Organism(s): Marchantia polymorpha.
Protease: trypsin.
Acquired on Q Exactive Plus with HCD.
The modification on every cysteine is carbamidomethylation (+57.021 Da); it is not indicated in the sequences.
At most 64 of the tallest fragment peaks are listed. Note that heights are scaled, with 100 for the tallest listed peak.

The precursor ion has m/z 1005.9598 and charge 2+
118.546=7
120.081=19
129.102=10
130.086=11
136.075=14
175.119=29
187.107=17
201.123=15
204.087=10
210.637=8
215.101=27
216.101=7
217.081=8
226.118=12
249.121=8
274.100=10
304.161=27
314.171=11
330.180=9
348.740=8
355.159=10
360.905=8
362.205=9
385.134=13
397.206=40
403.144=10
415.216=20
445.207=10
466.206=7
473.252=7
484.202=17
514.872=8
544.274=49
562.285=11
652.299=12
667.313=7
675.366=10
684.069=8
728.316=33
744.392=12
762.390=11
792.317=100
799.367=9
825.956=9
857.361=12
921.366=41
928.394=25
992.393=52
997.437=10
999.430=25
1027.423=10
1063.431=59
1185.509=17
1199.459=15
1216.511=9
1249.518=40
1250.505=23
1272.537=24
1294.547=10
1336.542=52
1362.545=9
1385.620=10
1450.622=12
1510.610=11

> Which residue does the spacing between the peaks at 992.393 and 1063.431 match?
A residue mass of 71.037, that of alanine (A), matches the observed gap of 71.038.

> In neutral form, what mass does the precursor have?
A neutral mass of 2009.905 Da follows from (m/z − 1.00728) × 2.

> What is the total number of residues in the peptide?
A total of 17 residues.

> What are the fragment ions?
y6 792.317
y9 1063.431
y11 1336.542
y8 992.393
b5-H2O 544.274
y7 921.366
b4-H2O 397.206
y10 1249.518
y6-CH4SO 728.316
y1 175.119
y2 304.161
b2 215.101
y8-CH4SO 928.394
y9-CH4SO 999.430
y11-CH4SO 1272.537
b4 415.216
immonium F 120.081
a2 187.107
y10-CH4SO 1185.509
internal VT 201.123
b7-H2O 744.392
y7-CH4SO 857.361
b3 314.171
b5 562.285
b7 762.390
y12-CH4SO 1385.620
b6 675.366
precursor-NH3 2+ 997.437
internal TFL 362.205
internal TF 249.121

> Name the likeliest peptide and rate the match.
* DVVTFLSWAAEPEM[Oxidation]DER (confidence 0.99)

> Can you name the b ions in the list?
b2, b3, b4, b5, b6 and b7.